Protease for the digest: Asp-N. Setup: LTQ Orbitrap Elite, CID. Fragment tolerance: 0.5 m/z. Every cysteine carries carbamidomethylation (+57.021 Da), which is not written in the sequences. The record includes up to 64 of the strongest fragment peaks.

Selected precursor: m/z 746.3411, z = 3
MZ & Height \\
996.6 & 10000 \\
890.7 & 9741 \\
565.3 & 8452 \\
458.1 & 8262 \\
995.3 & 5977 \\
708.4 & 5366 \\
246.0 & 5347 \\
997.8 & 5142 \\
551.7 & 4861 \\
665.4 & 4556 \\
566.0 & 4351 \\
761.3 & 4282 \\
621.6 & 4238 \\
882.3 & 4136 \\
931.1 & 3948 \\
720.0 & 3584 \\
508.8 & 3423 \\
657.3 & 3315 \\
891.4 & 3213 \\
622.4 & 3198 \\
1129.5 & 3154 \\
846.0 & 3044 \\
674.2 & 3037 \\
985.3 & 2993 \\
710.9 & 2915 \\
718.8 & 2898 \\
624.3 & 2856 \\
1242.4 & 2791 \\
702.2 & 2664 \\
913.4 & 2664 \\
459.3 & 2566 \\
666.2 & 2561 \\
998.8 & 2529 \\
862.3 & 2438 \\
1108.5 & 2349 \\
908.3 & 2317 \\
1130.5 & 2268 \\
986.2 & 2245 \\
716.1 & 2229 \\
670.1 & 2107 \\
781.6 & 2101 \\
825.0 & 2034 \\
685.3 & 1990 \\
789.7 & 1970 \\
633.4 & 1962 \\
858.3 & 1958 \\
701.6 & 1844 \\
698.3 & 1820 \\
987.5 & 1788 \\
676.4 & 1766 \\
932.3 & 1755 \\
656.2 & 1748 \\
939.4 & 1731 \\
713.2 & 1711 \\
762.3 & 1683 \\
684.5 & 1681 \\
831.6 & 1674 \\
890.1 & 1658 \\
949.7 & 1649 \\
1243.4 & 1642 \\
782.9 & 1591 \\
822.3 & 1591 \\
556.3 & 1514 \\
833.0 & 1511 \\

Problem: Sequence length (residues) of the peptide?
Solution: Its length is 20 residues.

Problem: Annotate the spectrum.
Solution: {"246.0": "y(2)", "458.1": "y(4)", "459.3": "y(4)+i", "508.8": "b(9)^2", "565.3": "b(10)^2", "621.6": "b(11)^2", "656.2": "y(6)-H2O or b(12)-H2O^2", "665.4": "b(12)^2", "670.1": "y(18)^3", "674.2": "y(6)", "761.3": "y(7)", "762.3": "y(7)+i", "825.0": "y(15)-H2O^2", "833.0": "b(15)^2", "862.3": "y(16)^2", "890.7": "b(16)^2", "908.3": "y(8)", "931.1": "y(17)^2", "939.4": "b(17)^2", "987.5": "b(18)-H2O^2", "995.3": "y(9)", "996.6": "b(18)^2", "1108.5": "y(10)", "1129.5": "b(10)", "1130.5": "b(10)+i", "1242.4": "b(11)", "1243.4": "b(11)+i"}

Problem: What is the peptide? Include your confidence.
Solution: DNFHGRTMGIISM[+15.9949]STDPDAR [secure]